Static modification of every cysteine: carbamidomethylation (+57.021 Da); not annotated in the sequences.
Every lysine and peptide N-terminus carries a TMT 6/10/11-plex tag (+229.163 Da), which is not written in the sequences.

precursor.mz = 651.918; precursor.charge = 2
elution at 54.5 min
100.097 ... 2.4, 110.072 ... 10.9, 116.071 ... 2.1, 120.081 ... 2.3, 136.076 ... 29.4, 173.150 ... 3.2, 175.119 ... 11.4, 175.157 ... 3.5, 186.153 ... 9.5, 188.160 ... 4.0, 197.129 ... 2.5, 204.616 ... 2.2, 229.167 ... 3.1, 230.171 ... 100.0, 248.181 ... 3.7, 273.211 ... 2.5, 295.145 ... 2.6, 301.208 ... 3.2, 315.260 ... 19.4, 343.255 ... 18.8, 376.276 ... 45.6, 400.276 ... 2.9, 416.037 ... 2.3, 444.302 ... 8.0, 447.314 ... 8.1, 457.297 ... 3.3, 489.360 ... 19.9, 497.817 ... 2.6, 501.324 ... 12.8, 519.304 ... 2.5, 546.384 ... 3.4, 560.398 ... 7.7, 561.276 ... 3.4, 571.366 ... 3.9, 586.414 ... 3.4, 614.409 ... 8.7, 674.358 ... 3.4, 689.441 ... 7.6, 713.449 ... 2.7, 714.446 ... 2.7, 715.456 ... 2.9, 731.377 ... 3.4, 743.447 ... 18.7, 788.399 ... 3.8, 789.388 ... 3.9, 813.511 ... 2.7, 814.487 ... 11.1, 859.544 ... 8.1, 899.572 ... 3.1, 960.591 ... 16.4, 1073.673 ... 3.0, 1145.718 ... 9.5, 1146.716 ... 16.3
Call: LTGLEALK
Confidence: high
Mods: only the fixed ones
Calculated monoisotopic mass: 1301.8324 Da
Bonds covered: 7 of 7
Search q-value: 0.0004
Observed mass: 1301.821 Da
Residues the ladder does not order: none
Peak annotations: 230.171 whole tag, 315.260 a1, 343.255 b1, 376.276 y1, 444.302 b2, 489.360 y2, 501.324 b3, 560.398 y3, 586.414 a4, 614.409 b4, 689.441 y4, 715.456 a5, 743.447 b5, 814.487 b6, 859.544 y6, 960.591 y7

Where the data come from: Sample from Danio rerio. Experimental condition: material: testis; time: 21 days exposure. enzyme=trypsin. Spectra from Q Exactive.